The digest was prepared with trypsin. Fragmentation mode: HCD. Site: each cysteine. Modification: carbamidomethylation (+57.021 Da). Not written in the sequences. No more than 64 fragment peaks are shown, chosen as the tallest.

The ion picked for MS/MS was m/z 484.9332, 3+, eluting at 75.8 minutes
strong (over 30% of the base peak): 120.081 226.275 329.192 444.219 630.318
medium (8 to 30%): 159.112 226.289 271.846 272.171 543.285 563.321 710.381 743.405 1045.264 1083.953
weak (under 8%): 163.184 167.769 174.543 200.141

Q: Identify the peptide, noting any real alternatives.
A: KTYIGFLSVN(deam)GPR
Conf.: very high, 99%

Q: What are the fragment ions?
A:
| m/z | ion |
|---|---|
| 329.192 | y3 |
| 444.219 | y4 |
| 630.318 | y6 |
| 120.081 | immonium F |
| 710.381 | b6 |
| 543.285 | y5 |
| 563.321 | b5 |
| 743.405 | y7 |
| 272.171 | y2 |

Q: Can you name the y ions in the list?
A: y2, y3, y4, y5, y6 and y7.

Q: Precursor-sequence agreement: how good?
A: The expected m/z is 484.9330, making the error +0.3 ppm.